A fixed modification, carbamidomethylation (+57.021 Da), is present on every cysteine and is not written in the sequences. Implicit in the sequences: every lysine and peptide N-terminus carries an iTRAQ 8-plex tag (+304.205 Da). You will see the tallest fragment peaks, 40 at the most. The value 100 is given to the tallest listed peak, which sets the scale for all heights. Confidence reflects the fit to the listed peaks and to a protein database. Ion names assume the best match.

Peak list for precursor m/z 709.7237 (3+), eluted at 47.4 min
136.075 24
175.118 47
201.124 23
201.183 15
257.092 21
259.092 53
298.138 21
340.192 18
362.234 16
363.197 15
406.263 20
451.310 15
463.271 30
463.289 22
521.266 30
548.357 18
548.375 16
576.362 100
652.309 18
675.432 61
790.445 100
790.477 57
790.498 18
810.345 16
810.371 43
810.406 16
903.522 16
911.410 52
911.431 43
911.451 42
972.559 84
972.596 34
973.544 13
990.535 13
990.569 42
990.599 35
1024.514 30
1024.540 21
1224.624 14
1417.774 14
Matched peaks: 175.118 = y1, 363.197 = y3, 521.266 = y5, 652.309 = y6, 810.371 = y8, 911.431 = y9, 1024.514 = y10, 1224.624 = y12, 406.263 = b1, 463.289 = b2, 576.362 = b3, 675.432 = b4, 790.477 = b5, 990.569 = b7, 972.559 = b7-H2O, 548.375 = a3, 201.124 = internal IS
Best hit: TGIVDISILTTGMSATSR (prob. 99%)
Calculated monoisotopic mass: 2126.1560 Da; Error: -3.1 ppm; Bond coverage: 14 of 17; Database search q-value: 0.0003; Taxon: Felis catus; Measured neutral mass: 2126.149 Da; Stretches of unproven order: T11-G12, S14-A15, T16-S17

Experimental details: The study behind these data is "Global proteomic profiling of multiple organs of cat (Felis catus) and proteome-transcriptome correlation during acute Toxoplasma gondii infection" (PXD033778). This one is from Felis catus. Recorded for this sample: time: 7 days post-infection. Digestion: trypsin. Which instrument? TripleTOF 5600.